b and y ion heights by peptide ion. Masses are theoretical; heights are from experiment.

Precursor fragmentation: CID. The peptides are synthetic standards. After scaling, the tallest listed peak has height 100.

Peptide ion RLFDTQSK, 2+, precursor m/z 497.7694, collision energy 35
147.113 <3> "y1"
234.145 <17> "y2"
270.192 <2> "b2"
317.171 <2> "b5^2+"
362.203 <3> "y3"
381.201 <3> "b6^2+"
417.261 <6> "b3"
419.719 <7> "y7^2+"
424.717 <5> "b7^2+"
463.251 <86> "y4"
532.288 <100> "b4"
578.278 <1> "y5"
633.336 <8> "b5"
725.346 <2> "y6"
761.394 <23> "b6"
838.430 <4> "y7"
848.426 <18> "b7"

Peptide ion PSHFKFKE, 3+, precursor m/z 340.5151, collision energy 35
148.060 <19> "y1"
161.579 <4> "b3^2+"
185.092 <4> "b2"
212.116 <4> "y3^2+"
235.113 <4> "b4^2+"
276.155 <26> "y2"
299.161 <25> "b5^2+"
322.151 <51> "b3"
349.697 <26> "y5^2+"
372.695 <5> "b6^2+"
418.227 <30> "y6^2+"
423.224 <35> "y3"
436.742 <60> "b7^2+"
461.743 <100> "y7^2+"
469.219 <7> "b4"
551.319 <18> "y4"
698.387 <4> "y5"

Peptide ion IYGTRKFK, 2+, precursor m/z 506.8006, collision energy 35
147.113 <4> "y1"
277.155 <20> "b2"
294.181 <13> "y2"
334.176 <4> "b3"
340.216 <1> "y5^2+"
360.214 <31> "b6^2+"
368.727 <27> "y6^2+"
422.276 <8> "y3"
433.748 <40> "b7^2+"
435.224 <8> "b4"
450.259 <73> "y7^2+"
578.377 <3> "y4"
591.325 <10> "b5"
679.425 <4> "y5"
719.420 <56> "b6"
736.446 <100> "y6"
866.488 <39> "b7"
899.510 <13> "y7"

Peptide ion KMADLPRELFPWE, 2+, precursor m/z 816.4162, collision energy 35
260.143 <1> "b2"
331.180 <2> "b3"
334.140 <7> "y2"
431.193 <51> "y3"
446.207 <16> "b4"
559.291 <10> "b5"
578.261 <17> "y4"
601.324 <5> "b10^2+"
649.850 <18> "b11^2+"
651.330 <3> "y10^2+"
686.848 <2> "y11^2+"
742.890 <43> "b12^2+"
752.369 <4> "y12^2+"
941.487 <4> "b8"
976.489 <2> "y7"
1054.571 <23> "b9"
1073.542 <47> "y8"
1186.625 <34> "y9"
1201.640 <100> "b10"
1301.652 <5> "y10"
1372.690 <13> "y11"
1503.730 <10> "y12"

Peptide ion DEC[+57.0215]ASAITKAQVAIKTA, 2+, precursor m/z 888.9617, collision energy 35
319.198 <20> "y3"
401.245 <1> "y8^2+"
405.107 <7> "b3"
432.282 <8> "y4"
476.145 <6> "b4"
488.724 <2> "b9^2+"
503.319 <13> "y5"
515.816 <3> "y10^2+"
524.242 <4> "b10^2+"
563.177 <5> "b5"
572.358 <5> "y11^2+"
588.272 <21> "b11^2+"
602.387 <7> "y6"
607.877 <4> "y12^2+"
634.214 <14> "b6"
637.806 <15> "b12^2+"
651.393 <4> "y13^2+"
673.324 <36> "b13^2+"
686.912 <8> "y14^2+"
729.867 <21> "b14^2+"
730.446 <21> "y7"
747.298 <19> "b7"
766.927 <27> "y15^2+"
793.914 <5> "b15^2+"
801.483 <21> "y8"
831.448 <52> "y16^2+"
844.438 <100> "b16^2+"
848.345 <25> "b8"
929.578 <15> "y9"
976.440 <5> "b9"
1030.625 <41> "y10"
1047.478 <13> "b10"
1143.710 <20> "y11"
1175.536 <24> "b11"
1214.747 <17> "y12"
1274.604 <26> "b12"
1301.779 <13> "y13"
1345.642 <33> "b13"
1372.816 <3> "y14"
1458.726 <65> "b14"
1586.821 <1> "b15"

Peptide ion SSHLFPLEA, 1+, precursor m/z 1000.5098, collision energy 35
312.130 <4> "b3"
425.214 <17> "b4"
429.234 <10> "y4"
572.283 <100> "b5"
576.303 <21> "y5"
669.336 <4> "b6"
689.387 <3> "y6"
782.420 <15> "b7"
826.446 <16> "y7"
911.462 <74> "b8"
913.478 <2> "y8"

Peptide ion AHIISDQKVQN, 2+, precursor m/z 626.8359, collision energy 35
209.103 <42> "b2"
261.119 <11> "y2"
322.187 <84> "b3"
360.188 <5> "y3"
366.188 <2> "y6^2+"
435.271 <33> "b4"
466.246 <2> "y8^2+"
488.283 <14> "y4"
496.780 <7> "b9^2+"
522.303 <16> "b5"
522.788 <5> "y9^2+"
560.809 <100> "b10^2+"
591.317 <32> "y10^2+"
616.341 <19> "y5"
637.330 <18> "b6"
731.368 <16> "y6"
765.389 <14> "b7"
818.400 <72> "y7"
893.484 <14> "b8"
931.484 <88> "y8"
992.552 <35> "b9"
1044.568 <61> "y9"
1120.611 <4> "b10"

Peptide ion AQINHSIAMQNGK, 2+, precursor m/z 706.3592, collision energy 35
200.103 <4> "b2"
204.134 <3> "y2"
313.187 <4> "b3"
318.177 <21> "y3"
381.202 <1> "y7^2+"
382.706 <3> "b7^2+"
427.230 <5> "b4"
446.236 <16> "y4"
483.745 <2> "b9^2+"
493.248 <16> "y9^2+"
547.774 <7> "b10^2+"
550.269 <24> "y10^2+"
564.289 <38> "b5"
577.276 <49> "y5"
604.796 <6> "b11^2+"
606.811 <65> "y11^2+"
633.306 <23> "b12^2+"
648.313 <81> "y6"
651.321 <39> "b6"
670.841 <17> "y12^2+"
761.397 <46> "y7"
764.405 <44> "b7"
835.442 <55> "b8"
848.429 <100> "y8"
966.483 <65> "b9"
985.488 <59> "y9"
1094.541 <40> "b10"
1099.531 <58> "y10"
1208.584 <19> "b11"
1212.615 <32> "y11"
1265.606 <13> "b12"

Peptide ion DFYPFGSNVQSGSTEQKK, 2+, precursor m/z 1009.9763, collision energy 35
403.266 <2> "y3"
426.166 <2> "b3"
603.310 <2> "y11^2+"
633.357 <2> "y5"
646.826 <1> "y12^2+"
675.336 <2> "y13^2+"
720.389 <2> "y6"
727.309 <2> "b6"
748.871 <3> "y14^2+"
777.410 <7> "y7"
797.397 <100> "y15^2+"
814.341 <3> "b7"
864.442 <17> "y8"
878.929 <26> "y16^2+"
928.384 <2> "b8"
936.924 <2> "b17^2+"
952.463 <28> "y17^2+"
992.501 <22> "y9"
1027.452 <3> "b9"
1091.569 <7> "y10"
1155.510 <1> "b10"
1205.612 <6> "y11"
1242.543 <2> "b11"
1292.644 <6> "y12"
1349.666 <12> "y13"
1386.596 <1> "b13"
1496.734 <4> "y14"
1593.787 <19> "y15"
1616.686 <1> "b15"

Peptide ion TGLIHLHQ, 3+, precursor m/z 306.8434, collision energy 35
147.076 <9> "y1"
159.076 <6> "b2"
261.655 <3> "b5^2+"
267.643 <2> "y4^2+"
272.160 <2> "b3"
284.135 <1> "y2"
324.185 <9> "y5^2+"
380.727 <30> "y6^2+"
386.727 <19> "b7^2+"
397.219 <3> "y3"
409.238 <100> "y7^2+"
534.278 <2> "y4"

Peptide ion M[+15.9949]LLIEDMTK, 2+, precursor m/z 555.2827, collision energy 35
248.160 <3> "y2"
261.127 <39> "b2"
368.681 <1> "y6^2+"
374.211 <73> "b3"
379.201 <7> "y3"
425.223 <2> "y7^2+"
481.765 <4> "y8^2+"
487.295 <21> "b4"
494.228 <13> "y4"
616.337 <4> "b5"
623.271 <49> "y5"
731.364 <3> "b6"
736.355 <100> "y6"
849.439 <81> "y7"
862.405 <3> "b7"
962.523 <9> "y8"
963.453 <7> "b8"

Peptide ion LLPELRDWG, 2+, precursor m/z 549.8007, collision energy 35
227.175 <5> "b2"
361.732 <1> "b6^2+"
436.717 <100> "y7^2+"
493.259 <1> "y8^2+"
512.285 <4> "b8^2+"
646.331 <1> "y5"
872.426 <17> "y7"

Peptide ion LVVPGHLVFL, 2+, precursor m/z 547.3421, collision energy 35
213.160 <35> "b2"
279.170 <100> "y2"
312.228 <29> "b3"
378.239 <2> "y3"
391.732 <11> "y7^2+"
408.261 <6> "b8^2+"
409.281 <5> "b4"
441.266 <31> "y8^2+"
466.302 <10> "b5"
481.795 <33> "b9^2+"
491.323 <17> "y4"
603.361 <6> "b6"
685.403 <3> "y6"
716.445 <3> "b7"
782.456 <99> "y7"
815.514 <39> "b8"
881.524 <36> "y8"
962.582 <11> "b9"
980.593 <4> "y9"

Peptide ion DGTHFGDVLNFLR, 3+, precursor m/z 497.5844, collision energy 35
175.119 <4> "y1"
275.161 <10> "y4^2+"
288.203 <10> "y2"
331.703 <22> "y5^2+"
381.237 <2> "y6^2+"
415.177 <26> "b8^2+"
435.271 <26> "y3"
471.719 <54> "b9^2+"
528.741 <18> "b10^2+"
549.314 <100> "y4"
602.275 <8> "b11^2+"
658.817 <4> "b12^2+"
662.398 <17> "y5"
730.279 <8> "b7"
829.348 <42> "b8"
942.432 <6> "b9"